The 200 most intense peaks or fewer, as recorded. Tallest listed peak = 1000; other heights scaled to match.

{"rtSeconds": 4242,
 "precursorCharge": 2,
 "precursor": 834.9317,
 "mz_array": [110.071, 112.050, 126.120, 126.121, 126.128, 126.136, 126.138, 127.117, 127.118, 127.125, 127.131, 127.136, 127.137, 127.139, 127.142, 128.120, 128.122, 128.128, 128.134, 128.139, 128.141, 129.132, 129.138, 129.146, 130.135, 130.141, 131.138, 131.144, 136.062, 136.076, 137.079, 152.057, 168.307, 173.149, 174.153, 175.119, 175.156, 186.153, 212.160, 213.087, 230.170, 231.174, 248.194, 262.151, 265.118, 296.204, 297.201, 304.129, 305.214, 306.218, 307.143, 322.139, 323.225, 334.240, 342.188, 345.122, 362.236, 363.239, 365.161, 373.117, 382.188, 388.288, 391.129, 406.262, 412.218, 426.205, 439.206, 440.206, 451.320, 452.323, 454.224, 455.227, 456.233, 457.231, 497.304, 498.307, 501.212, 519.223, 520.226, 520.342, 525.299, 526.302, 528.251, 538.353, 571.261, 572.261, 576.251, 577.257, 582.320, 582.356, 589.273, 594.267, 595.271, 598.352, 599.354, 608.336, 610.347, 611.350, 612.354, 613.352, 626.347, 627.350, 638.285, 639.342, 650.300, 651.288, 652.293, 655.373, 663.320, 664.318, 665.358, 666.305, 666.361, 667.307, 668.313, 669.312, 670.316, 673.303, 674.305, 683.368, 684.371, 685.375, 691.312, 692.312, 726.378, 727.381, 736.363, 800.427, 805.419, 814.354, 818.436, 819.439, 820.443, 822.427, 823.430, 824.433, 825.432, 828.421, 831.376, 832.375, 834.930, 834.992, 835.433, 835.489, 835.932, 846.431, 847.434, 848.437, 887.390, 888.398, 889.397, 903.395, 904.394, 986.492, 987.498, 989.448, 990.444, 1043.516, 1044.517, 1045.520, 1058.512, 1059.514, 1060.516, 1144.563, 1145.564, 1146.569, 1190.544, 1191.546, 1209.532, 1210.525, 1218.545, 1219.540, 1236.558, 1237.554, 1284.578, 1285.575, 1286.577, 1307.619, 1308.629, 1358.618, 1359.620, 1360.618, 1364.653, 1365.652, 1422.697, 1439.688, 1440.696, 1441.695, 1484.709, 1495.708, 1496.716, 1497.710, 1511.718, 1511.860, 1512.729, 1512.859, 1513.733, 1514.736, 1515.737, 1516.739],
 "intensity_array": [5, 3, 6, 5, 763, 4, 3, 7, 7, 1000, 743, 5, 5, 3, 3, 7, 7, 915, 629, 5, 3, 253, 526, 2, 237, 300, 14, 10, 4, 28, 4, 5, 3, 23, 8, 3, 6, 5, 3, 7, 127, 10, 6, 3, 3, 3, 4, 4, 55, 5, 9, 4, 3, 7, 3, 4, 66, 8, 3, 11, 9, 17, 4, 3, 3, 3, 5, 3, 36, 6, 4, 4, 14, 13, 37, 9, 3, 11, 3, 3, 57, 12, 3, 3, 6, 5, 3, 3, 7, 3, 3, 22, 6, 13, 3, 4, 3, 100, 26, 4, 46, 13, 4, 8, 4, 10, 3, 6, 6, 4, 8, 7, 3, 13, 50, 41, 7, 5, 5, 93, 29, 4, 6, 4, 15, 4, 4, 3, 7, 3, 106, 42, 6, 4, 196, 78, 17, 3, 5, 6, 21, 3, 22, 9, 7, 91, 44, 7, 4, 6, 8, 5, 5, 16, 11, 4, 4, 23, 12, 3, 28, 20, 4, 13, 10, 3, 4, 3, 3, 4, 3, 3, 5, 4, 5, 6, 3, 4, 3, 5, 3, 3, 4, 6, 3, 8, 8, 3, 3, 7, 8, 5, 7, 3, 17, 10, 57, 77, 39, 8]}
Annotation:
| m/z | ion |
|---|---|
| 451.320 | y1 +K(tmtpro) |
| 611.350 | y2 +C(cam) |
| 726.378 | y3 +D |
| 823.430 | y4 +P |
| 412.218 | y4++ |
| 986.492 | y5 +Y |
| 1043.516 | y6 +G |
| 1144.563 | y7 +T |
| 1307.619 | y8 +Y |
| 362.236 | b1 +(tmtpro)-G |
| 525.299 | b2 +Y |
| 626.347 | b3 +T |
| 683.368 | b4 +G |
| 846.431 | b5 +Y |
| 1058.512 | b7 +PD |
| 1218.545 | b8 +C(cam) |
| 805.419 | y4-H2O |
| 608.336 | b3-H2O |
| 665.358 | b4-H2O |
| 828.421 | b5-H2O |
| 334.240 | a1 |
| 497.304 | a2 |
| 598.352 | a3 |
| 655.373 | a4 |
| 818.436 | a5 |
| 1190.544 | a8 |
| 834.930 | precursor++ |
| 213.087 | internal PD |
| 265.118 | internal YT |
| 304.129 | internal YTG-H2O |
| 322.139 | internal YTG |
| 373.117 | internal PDC(cam) |
| 136.076 | Imm-Y |
| 305.214 | cleaved tag |
| 126.120 | tag reporter |
| 126.121 | tag reporter |
| 126.128 | tag reporter |
| 126.136 | tag reporter |
| 127.118 | tag reporter |
| 127.125 | tag reporter |
| 127.131 | tag reporter |
| 127.136 | tag reporter |
| 127.137 | tag reporter |
| 127.139 | tag reporter |
| 128.122 | tag reporter |
| 128.128 | tag reporter |
| 128.134 | tag reporter |
| 128.139 | tag reporter |
| 128.141 | tag reporter |
| 129.132 | tag reporter |
| 129.138 | tag reporter |
| 130.135 | tag reporter |
| 130.141 | tag reporter |
| 131.138 | tag reporter |
| 131.144 | tag reporter |
| 137.079 | Imm-Y iso1 |
| 306.218 | cleaved tag iso1 |
| 363.239 | b1 iso1 |
| 452.323 | y1 iso1 |
| 498.307 | a2 iso1 |
| 526.302 | b2 iso1 |
| 599.354 | a3 iso1 |
| 612.354 | y2 iso1 |
| 613.352 | y2 iso2 |
| 627.350 | b3 iso1 |
| 666.361 | b4-H2O iso1 |
| 684.371 | b4 iso1 |
| 685.375 | b4 iso2 |
| 727.381 | y3 iso1 |
| 819.439 | a5 iso1 |
| 820.443 | a5 iso2 |
| 824.433 | y4 iso1 |
| 825.432 | y4 iso2 |
| 835.433 | precursor++ iso1 |
| 835.932 | precursor++ iso2 |
| 847.434 | b5 iso1 |
| 848.437 | b5 iso2 |
| 987.498 | y5 iso1 |
| 1044.517 | y6 iso1 |
| 1045.520 | y6 iso2 |
| 1059.514 | b7 iso1 |
| 1060.516 | b7 iso2 |
| 1145.564 | y7 iso1 |
| 1146.569 | y7 iso2 |
| 1191.546 | a8 iso1 |
| 1219.540 | b8 iso1 |
| 1308.629 | y8 iso1 |
Plausible peptides: {"(tmtpro)-GYTGYPDC(cam)K(tmtpro)": "99%"}
PTMs: a TMTpro tag on the N-terminus, carbamidomethylation on C8 and a TMTpro tag on K9
Elemental formula: C62[13C]14H115N13[15N]4O22S
Precursor error: +0.8 ppm
Share of listed intensity explained: 88%
Backbone bonds with an ion: 8 of 8
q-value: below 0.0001
Organism: Homo sapiens
Precursor neutral mass: 1667.849 Da
Residues whose order the peaks leave open: none

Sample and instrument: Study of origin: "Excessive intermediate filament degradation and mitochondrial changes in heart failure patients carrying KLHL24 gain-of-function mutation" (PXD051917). Sample source (organism): Homo sapiens. Proteins were digested with trypsin. Mass spectrometer Orbitrap Exploris 480, fragmentation HCD.